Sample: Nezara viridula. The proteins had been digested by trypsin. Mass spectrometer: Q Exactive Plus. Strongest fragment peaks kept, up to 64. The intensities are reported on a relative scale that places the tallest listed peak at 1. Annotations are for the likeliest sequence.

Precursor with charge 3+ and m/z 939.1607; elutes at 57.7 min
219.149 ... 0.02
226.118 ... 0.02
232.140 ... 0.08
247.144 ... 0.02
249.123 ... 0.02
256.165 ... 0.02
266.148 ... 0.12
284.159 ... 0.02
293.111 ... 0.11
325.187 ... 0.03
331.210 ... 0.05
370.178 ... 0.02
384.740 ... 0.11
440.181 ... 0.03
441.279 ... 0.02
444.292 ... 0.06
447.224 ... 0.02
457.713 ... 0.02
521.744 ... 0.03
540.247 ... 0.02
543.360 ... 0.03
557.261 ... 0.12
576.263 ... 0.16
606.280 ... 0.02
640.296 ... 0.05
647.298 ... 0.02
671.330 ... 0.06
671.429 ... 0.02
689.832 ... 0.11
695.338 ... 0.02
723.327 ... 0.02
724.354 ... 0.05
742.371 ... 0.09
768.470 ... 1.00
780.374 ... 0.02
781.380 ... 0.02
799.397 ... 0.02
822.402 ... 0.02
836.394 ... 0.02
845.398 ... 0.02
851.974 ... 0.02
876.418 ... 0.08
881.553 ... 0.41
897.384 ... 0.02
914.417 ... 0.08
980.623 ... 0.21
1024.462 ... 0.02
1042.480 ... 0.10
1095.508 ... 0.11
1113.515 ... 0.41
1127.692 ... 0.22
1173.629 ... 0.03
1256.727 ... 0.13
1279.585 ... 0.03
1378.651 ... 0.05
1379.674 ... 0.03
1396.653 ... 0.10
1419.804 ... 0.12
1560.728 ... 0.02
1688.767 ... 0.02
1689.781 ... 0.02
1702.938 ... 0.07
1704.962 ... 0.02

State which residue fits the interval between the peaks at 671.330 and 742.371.
The spacing of 71.041 matches alanine (A), whose residue mass is 71.037.

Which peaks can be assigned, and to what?
232.140,y2
331.210,y3
444.292,y4
543.360,y5
671.429,y6
768.470,y7
384.740,y7 2+
881.553,y8
441.279,y8 2+
980.623,y9
1127.692,y10
1256.727,y11
1419.804,y12
1702.938,y15
851.974,y15 2+
671.330,b8
742.371,b9
799.397,b10
914.417,b11
1042.480,b12
1113.515,b13
1396.653,b16
1688.767,b18
540.247,b7-H2O
724.354,b9-H2O
781.380,b10-H2O
1024.462,b12-H2O
1095.508,b13-H2O
1279.585,b15-H2O
1378.651,b16-H2O
219.149,internal-FV-CO
226.118,internal-PQ
247.144,internal-FV
266.148,internal-PSV-H2O
284.159,internal-PSV
293.111,internal-YE
325.187,internal-PQV
440.181,internal-YEF
447.224,internal-PSVY
576.263,internal-PSVYE
1689.781,b18 iso1

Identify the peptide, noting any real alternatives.
TPAGGSSLAGDQAPSVYEFVLPQVIVGR
Confidence: 98%

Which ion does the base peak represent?
The ion at m/z 768.470 is y7, corresponding to the last 7 residues (PQVIVGR), charge 1+.

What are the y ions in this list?
y2, y3, y4, y5, y6, y7, y8, y9, y10, y11, y12 and y15.